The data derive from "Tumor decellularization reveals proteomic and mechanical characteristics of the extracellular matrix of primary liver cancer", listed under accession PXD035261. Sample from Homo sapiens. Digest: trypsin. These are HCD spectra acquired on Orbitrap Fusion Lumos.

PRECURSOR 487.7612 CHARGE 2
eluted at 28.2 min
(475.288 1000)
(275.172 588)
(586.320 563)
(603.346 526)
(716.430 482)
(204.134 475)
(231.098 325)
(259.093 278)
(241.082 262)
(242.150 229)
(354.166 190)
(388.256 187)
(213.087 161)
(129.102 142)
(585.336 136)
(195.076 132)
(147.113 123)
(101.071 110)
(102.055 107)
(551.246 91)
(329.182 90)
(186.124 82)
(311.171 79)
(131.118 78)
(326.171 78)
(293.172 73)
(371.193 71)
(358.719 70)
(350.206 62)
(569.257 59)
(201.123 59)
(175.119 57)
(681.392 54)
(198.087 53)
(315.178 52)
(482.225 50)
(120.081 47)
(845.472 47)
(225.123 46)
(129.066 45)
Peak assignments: 147.113 (y1 +K), 204.134 (y2 +G), 275.172 (y3 +A), 388.256 (y4 +L), 475.288 (y5 +S), 603.346 (y6 +Q), 716.430 (y7 +L), 358.719 (y7^2), 845.472 (y8 +E), 259.093 (b2 +EE), 129.102 (y1-H2O), 186.124 (y2-H2O), 585.336 (y6-H2O), 586.320 (y6-NH3), 293.172 (y6-H2O^2), 350.206 (y7-NH3^2), 241.082 (b2-H2O), 354.166 (b3-H2O), 482.225 (b4-H2O), 569.257 (b5-H2O), 102.055 (a1), 231.098 (a2), 129.066 (internal AG), 201.123 (internal SL), 242.150 (internal LQ), 311.171 (internal LQS-H2O), 329.182 (internal LQS), 371.193 (internal ELQ), 101.071 (imm Q)
Top candidate: EELQSLAGK
Assignment confidence: confident, 99%
Modified residues: none; Matched intensity: 88%; Cleavages seen: 8 of 8; Source protein: Keratin, type II cytoskeletal 8 (KRT8, P05787); Position in protein: 287-295; Precursor neutral mass: 973.508 Da; Stretches of unproven order: none